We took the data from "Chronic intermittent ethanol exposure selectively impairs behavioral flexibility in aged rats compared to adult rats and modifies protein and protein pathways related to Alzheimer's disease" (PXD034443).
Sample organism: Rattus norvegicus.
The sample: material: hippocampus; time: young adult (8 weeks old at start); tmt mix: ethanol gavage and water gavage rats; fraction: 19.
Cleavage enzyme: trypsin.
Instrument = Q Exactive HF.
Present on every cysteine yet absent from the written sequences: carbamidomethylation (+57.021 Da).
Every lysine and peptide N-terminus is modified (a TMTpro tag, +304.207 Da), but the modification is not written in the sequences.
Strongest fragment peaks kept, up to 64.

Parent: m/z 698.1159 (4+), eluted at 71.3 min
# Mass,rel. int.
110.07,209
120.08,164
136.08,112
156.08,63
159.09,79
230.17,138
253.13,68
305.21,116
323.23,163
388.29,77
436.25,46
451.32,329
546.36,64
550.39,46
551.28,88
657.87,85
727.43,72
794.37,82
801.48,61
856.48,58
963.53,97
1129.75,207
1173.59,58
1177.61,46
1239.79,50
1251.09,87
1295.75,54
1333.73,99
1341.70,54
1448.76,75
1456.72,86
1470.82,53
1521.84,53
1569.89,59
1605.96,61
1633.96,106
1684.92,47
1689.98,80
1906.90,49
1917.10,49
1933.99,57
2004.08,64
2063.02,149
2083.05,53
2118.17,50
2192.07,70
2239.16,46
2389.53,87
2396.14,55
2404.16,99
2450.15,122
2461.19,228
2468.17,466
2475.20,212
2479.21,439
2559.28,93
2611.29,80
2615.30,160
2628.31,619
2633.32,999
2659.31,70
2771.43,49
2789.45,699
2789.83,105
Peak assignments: no ion series assigned
Candidate sequences: no confident match
Observed mass: 2788.434 Da